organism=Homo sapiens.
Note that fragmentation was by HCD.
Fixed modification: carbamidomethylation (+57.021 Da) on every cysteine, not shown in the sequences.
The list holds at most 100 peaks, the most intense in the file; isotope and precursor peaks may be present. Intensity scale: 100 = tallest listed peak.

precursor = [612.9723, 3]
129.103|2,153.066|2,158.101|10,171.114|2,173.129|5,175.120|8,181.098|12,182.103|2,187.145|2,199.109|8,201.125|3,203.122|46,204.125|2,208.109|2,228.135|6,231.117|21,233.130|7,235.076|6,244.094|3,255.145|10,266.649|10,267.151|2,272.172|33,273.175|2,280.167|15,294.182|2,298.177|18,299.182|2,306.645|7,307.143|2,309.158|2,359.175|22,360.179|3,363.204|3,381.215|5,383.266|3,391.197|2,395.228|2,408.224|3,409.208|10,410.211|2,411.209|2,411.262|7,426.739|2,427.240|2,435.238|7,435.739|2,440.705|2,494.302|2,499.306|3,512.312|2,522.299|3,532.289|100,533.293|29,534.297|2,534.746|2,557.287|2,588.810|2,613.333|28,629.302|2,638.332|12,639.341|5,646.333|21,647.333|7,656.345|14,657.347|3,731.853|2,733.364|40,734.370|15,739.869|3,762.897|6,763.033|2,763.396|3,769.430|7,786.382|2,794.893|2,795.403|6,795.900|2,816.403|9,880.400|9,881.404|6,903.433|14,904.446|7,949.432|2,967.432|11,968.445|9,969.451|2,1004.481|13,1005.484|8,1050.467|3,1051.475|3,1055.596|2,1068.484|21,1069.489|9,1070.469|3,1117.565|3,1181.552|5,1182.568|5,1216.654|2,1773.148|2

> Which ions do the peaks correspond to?
171.114: int PT-28
173.129: int TV-28
175.120: y1
181.098: int PT-18
182.103: int PT-18 13C
199.109: int PT
201.125: int TV
203.122: a2
204.125: a2 13C
228.135: int VQ
231.117: b2
235.076: int SM[Oxidation]
255.145: y2-17
266.649: y4(2+)
267.151: y4(2+) 13C
272.172: y2
273.175: y2 13C
280.167: int PTV-18
298.177: int PTV
299.182: int PTV 13C
359.175: b3
360.179: b3 13C
411.262: int PTVI
435.238: y3
440.705: y7(2+)
512.312: int PTVIT
532.289: y4
533.293: y4 13C
534.297: y4 13C2
534.746: y9(2+)
629.302: y5-17
638.332: b6-18
646.333: y5
647.333: y5 13C
656.345: b6
657.347: b6 13C
733.364: y6
734.370: y6 13C
739.869: y13(2+)
769.430: b7
794.893: y14-18(2+)
816.403: y7-64
880.400: y7
881.404: y7 13C
903.433: y8-64
967.432: y8
1004.481: y9-64
1005.484: y9-64 13C
1050.467: y9-18
1051.475: y9-18 13C
1068.484: y9
1069.489: y9 13C
1117.565: y10-64

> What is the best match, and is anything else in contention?
MVQPTVITSM[Oxidation]SNPYPR
P(correct): 0.99

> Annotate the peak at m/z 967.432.
At m/z 967.432 the ion is y8, which denotes the last 8 residues (SMSNPYPR), charge 1+.

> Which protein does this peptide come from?
Fos-related antigen 2 (FOSL2, P15408), residues 63 to 78.